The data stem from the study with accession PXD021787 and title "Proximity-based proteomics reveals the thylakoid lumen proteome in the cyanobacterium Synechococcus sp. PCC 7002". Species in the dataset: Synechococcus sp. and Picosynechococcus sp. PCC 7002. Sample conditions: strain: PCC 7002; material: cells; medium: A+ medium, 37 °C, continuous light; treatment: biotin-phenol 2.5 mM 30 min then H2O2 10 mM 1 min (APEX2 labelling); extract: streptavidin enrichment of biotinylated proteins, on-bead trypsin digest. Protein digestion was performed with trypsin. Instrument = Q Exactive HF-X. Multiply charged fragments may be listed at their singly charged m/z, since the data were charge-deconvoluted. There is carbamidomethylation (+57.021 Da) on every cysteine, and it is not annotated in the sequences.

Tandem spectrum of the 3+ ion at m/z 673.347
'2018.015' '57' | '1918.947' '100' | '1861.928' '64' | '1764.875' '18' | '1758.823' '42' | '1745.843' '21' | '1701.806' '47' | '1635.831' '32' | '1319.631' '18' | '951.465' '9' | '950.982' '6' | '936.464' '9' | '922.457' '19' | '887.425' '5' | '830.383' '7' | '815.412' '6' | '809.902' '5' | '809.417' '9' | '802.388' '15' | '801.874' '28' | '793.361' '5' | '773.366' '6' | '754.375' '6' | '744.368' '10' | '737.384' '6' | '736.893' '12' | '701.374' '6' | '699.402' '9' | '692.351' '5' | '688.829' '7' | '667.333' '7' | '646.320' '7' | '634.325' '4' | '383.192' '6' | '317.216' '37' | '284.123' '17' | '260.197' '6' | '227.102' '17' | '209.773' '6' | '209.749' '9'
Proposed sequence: no reliable match
Observed mass: 2017.019 Da